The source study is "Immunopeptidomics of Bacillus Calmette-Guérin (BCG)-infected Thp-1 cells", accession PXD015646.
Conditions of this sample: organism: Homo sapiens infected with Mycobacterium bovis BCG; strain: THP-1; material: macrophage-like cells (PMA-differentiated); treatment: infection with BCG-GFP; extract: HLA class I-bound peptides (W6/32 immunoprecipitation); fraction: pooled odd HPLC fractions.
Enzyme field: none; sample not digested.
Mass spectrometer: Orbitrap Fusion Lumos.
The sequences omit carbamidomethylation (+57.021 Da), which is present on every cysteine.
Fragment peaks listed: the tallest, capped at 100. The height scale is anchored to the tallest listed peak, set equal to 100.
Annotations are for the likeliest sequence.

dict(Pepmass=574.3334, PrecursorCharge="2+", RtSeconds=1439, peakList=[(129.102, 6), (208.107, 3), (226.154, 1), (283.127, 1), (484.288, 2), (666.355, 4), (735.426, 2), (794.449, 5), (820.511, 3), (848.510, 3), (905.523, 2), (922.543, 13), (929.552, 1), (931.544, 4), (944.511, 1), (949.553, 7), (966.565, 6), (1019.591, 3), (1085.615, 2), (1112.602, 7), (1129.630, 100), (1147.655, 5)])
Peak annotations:
y2 +TY: 283.127
y5 +NRI: 666.355
y6 +K: 794.449
y7 +K: 922.543
y8 +P: 1019.591
y7-NH3: 905.523
b2-H2O: 208.107
b6-NH3: 735.426
b7-NH3: 848.510
b8-NH3: 949.553
precursor: 1147.655
Top hit: QPKKNRITY - 99%
Monoisotopic mass: 1146.6509 Da
Matched intensity: 26%
Bond coverage: 5 of 8